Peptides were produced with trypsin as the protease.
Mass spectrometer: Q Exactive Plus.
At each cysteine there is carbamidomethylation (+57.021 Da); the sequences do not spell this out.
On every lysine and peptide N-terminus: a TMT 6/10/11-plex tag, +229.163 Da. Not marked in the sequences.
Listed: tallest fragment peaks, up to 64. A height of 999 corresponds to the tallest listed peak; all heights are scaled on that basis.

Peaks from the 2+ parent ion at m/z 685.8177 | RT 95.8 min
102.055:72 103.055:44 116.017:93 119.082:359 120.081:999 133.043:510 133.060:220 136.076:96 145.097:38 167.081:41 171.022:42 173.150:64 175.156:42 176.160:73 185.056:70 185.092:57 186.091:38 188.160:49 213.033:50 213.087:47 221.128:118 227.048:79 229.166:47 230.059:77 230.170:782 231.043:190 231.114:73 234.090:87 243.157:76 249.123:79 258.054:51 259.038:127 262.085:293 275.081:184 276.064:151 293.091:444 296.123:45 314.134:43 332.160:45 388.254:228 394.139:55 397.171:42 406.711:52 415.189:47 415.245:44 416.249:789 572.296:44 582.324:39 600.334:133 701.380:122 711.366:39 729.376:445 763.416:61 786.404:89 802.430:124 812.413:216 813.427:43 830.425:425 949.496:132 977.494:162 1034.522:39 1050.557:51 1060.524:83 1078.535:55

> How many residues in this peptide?
The peptide has 9 residues.

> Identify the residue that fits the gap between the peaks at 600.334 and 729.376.
With a residue mass of 129.043, glutamate (E) matches the gap of 129.042.

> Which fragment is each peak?
y1 +N at 133.060; y2 +C at 293.091; y3 +T at 394.139; b1 +W at 416.249; b3 +PS at 600.334; b4 +E at 729.376; b5 +T at 830.425; b6 +F at 977.494; b7 +T at 1078.535; y2-H2O at 275.081; y2-NH3 at 276.064; b3-H2O at 582.324; b4-H2O at 711.366; b5-H2O at 812.413; b7-H2O at 1060.524; a1 at 388.254; a4 at 701.380; a5 at 802.430; a6 at 949.496; int PS-H2O at 167.081; int PS at 185.092; int TF-CO at 221.128; int TF-H2O at 231.114; int TC-CO at 234.090; int TF at 249.123; int TC at 262.085; int PSE-H2O at 296.123; int PSE at 314.134; imm E at 102.055; imm F at 120.081; imm C(cam) at 133.043; whole tag at 230.170

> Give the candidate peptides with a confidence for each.
1. WPSETFTCN 0.99

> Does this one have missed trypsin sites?
No missed sites.